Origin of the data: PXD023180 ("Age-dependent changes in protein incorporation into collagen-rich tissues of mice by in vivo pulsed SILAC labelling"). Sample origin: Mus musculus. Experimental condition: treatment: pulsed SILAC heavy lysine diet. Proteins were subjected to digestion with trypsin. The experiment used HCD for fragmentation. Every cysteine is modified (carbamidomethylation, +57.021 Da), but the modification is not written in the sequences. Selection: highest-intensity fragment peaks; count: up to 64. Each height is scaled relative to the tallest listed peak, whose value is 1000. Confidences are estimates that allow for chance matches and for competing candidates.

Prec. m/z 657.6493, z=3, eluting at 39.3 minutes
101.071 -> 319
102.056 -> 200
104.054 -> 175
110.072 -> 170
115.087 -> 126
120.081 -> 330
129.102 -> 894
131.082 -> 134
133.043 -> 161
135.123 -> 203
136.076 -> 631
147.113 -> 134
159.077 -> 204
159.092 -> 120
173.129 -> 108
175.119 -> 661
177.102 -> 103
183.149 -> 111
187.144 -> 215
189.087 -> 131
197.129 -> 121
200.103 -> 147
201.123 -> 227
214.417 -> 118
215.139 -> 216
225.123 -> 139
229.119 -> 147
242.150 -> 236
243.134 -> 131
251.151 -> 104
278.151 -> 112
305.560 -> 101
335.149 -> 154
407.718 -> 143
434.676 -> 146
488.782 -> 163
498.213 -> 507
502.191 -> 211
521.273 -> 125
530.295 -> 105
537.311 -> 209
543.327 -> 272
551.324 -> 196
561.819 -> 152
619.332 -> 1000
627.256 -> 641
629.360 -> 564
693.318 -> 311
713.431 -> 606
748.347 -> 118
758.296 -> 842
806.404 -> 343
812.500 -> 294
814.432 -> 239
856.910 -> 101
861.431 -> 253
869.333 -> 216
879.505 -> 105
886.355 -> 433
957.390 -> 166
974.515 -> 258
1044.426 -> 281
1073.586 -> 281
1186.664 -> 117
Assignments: 758.296 y5; 175.119 y1; 627.256 y4; 136.076 Y immonium; 498.213 y3; 886.355 y6; 101.071 Q immonium; 1044.426 y8; 814.432 b7; 242.150 b2; 869.333 y6-NH3; 102.056 E immonium; 104.054 M immonium; 957.390 y7; 133.043 C(cam) immonium; 335.149 y2; 434.676 y6-H2O++; 407.718 b7++; 225.123 b2-NH3
Hits:
* IQKLESDISAQMEYCR, 99%
Modified residues: only the fixed ones; Chemical formula: C82H135N23O29S2; Mass error: +1.2 ppm; Backbone bonds with an ion: 10 of 15; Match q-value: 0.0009; Protein match: Fibrinogen beta chain (Fgb, Q8K0E8); Residues: 199-214; Residues the ladder does not order: I1-Q2, K3-D7